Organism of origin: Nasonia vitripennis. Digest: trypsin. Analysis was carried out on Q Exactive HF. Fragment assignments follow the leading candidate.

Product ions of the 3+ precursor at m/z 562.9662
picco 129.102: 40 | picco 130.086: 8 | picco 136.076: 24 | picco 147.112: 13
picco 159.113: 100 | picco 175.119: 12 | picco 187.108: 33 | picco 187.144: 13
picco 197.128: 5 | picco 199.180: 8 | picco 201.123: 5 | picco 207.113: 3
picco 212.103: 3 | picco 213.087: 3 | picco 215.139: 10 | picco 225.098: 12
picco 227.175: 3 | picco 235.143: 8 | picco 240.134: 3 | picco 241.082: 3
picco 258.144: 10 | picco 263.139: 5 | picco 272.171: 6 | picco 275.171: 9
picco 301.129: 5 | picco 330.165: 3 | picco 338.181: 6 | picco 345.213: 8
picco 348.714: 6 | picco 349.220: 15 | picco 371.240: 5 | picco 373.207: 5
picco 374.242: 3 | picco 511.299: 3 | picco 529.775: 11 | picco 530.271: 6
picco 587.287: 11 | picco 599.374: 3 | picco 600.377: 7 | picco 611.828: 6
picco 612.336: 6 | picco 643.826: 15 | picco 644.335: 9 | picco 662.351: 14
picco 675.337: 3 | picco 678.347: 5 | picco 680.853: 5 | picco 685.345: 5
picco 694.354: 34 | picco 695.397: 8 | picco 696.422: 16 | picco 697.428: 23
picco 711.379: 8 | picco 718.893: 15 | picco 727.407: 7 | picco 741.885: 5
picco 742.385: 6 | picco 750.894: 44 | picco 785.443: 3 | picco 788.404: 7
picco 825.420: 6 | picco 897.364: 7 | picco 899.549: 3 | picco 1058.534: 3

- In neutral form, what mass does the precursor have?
  Taking the proton mass 1.00728 off the m/z and then multiplying by 3 gives 1685.877 Da.

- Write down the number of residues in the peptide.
  15 amino acid residues.

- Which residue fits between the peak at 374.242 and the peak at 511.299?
  Peak-to-peak difference 137.057; matches histidine (H), residue mass 137.059.

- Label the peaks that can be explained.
  y1 +K (147.112), y2 +Q (275.171), y3 +V (374.242), y4 +H (511.299), y9 (1058.534), y9²⁺ (529.775), y10²⁺ +D (587.287), y11²⁺ +L (643.826), y12²⁺ +T (694.354), y13²⁺ +I (750.894), b2 +SV (187.108), y1-H2O (129.102), y1-NH3 (130.086), y2-NH3 (258.144), y11-CH4SO²⁺ (611.828), y12-CH4SO²⁺ (662.351), y12-H2O²⁺ (685.345), y13-CH4SO²⁺ (718.893), y13-H2O²⁺ (741.885), y13-NH3²⁺ (742.385), a2 (159.113), internal IT-CO (187.144), internal IT-H2O (197.128), internal IT (215.139), internal TLD (330.165), internal THV (338.181)

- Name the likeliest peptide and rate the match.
  SVITLDGNKM(ox)THVQK (confidence 99%)

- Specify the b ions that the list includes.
  b2.

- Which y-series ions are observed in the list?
  y1, y2, y3, y4, y9, y10, y11, y12 and y13.